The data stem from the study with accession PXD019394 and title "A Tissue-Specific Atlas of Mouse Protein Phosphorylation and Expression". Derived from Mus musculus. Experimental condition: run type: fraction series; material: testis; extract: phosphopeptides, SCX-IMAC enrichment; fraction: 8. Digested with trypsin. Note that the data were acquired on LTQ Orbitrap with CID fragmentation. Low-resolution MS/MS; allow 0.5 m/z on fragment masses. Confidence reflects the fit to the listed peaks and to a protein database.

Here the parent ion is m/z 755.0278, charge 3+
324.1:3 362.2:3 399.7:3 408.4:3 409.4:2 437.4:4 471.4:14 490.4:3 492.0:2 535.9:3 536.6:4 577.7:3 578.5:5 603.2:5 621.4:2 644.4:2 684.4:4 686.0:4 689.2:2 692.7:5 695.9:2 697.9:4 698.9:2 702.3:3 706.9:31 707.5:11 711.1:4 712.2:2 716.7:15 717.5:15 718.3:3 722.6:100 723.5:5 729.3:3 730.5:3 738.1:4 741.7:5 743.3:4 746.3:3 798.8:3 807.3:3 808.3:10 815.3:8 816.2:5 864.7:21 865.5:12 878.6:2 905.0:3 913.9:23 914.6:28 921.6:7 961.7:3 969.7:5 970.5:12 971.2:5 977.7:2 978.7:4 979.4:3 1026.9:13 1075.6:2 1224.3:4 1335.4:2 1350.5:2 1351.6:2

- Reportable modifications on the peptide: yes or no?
  Yes. On the peptide: phosphorylation on S13.

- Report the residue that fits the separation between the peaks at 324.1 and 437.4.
  Gap: 113.3 | Match: leucine or isoleucine (L/I) | Residue mass: 113.1

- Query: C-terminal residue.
  K, lysine.

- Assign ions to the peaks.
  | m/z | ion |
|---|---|
| 324.1 | b3+ |
| 362.2 | y3+ |
| 437.4 | b4+ |
| 471.4 | y9-H3PO4++ |
| 490.4 | y4+ |
| 536.6 | b5+ |
| 577.7 | y10++ |
| 722.6 | precursor-H3PO4+++ |
| 808.3 | y14++ |
| 864.7 | y15++ |
| 913.9 | y16++ |
| 921.6 | y17-H3PO4++ |
| 970.5 | y17++ |
| 1026.9 | y18++ or y19-H3PO4++ |
| 1075.6 | y19++ |

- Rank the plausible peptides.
  LPLIVIDDDDDGS(+79.97)PDLKNTK (prob. 99%)

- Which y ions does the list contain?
  y3, y4, y10, y14, y15, y16, y17 and y19.